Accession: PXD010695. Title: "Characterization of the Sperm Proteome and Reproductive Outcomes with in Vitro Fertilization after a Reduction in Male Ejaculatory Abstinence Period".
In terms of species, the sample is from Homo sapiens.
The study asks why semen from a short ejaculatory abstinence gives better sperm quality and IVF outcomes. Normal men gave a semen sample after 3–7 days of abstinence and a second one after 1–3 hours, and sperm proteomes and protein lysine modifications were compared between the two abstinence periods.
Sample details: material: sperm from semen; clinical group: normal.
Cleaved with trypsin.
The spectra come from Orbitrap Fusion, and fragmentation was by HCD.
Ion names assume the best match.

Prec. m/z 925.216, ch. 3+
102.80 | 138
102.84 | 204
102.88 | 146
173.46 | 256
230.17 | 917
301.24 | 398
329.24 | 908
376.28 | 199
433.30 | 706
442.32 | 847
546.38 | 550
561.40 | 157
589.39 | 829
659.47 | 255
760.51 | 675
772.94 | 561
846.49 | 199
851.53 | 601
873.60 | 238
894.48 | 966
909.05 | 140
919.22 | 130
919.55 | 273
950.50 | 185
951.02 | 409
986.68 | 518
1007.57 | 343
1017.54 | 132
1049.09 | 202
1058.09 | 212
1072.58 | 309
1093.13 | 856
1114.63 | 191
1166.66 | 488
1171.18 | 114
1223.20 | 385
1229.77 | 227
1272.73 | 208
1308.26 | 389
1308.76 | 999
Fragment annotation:
894.48 → b12++
230.17 → whole tag
329.24 → b1+
1093.13 → y16++
442.32 → b2+
589.39 → b3+
433.30 → y2+
760.51 → y5+
851.53 → y11++
772.94 → b10++
546.38 → y3+
986.68 → y7+
1166.66 → y17++
951.02 → b13++
301.24 → a1+
1223.20 → y18++
1007.57 → b14++
1072.58 → b8+
919.55 → precursor-NH3+++
659.47 → y4+
873.60 → y6+
1229.77 → y9+
1058.09 → b15++
1049.09 → b15-H2O++
376.28 → y1+
1114.63 → b16++
561.40 → a3+
909.05 → y12++
919.22 → precursor-H2O+++
1171.18 → b17++
Top hit: [TMT6plex]-VIFPAAEDK[TMT6plex]DQDLITIIGK[TMT6plex]
Conf.: secure
Modified residues: a TMT 6/10/11-plex tag on the N-terminus, a TMT 6/10/11-plex tag on K9 and a TMT 6/10/11-plex tag on K19
Monoisotopic mass: 2772.6246 Da
Precursor neutral mass: 2772.626 Da
Residues whose order the peaks leave open: P4-E7, K9-D10, Q11-D12